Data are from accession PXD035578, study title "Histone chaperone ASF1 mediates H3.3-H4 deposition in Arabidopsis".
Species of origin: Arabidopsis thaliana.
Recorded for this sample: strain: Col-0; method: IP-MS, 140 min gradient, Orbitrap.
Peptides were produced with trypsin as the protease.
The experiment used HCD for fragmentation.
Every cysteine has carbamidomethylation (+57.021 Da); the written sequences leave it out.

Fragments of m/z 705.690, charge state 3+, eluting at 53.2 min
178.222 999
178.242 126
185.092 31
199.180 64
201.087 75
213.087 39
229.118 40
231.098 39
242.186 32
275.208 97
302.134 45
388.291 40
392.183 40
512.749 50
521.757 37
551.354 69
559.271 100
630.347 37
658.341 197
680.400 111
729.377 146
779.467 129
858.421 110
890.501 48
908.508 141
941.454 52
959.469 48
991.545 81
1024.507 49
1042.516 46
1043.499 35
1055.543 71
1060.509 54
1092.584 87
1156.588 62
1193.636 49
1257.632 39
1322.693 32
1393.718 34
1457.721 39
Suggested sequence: KTEAEVAETTM[Oxidation]EVEYLKK (secure)
Share of listed intensity explained: 60% | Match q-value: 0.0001 | Precursor neutral mass: 2114.048 Da | Residues whose order the peaks leave open: K1-E5
Fragment matches:
275.208 → y2
388.291 → y3
551.354 → y4
680.400 → y5
779.467 → y6
908.508 → y7
1055.543 → y8
1156.588 → y9
1257.632 → y10
1457.721 → y12
559.271 → b5
658.341 → b6
729.377 → b7
858.421 → b8
959.469 → b9
1060.509 → b10
890.501 → y7-H2O
991.545 → y8-CH4SO
1193.636 → y10-CH4SO
1393.718 → y12-CH4SO
941.454 → b9-H2O
1042.516 → b10-H2O
1043.499 → b10-NH3
521.757 → b10-H2O++
630.347 → a6
201.087 → int. EA
213.087 → int. TE-H2O
229.118 → int. EV
231.098 → int. TE
242.186 → int. LK
302.134 → int. TEA
392.183 → int. VEY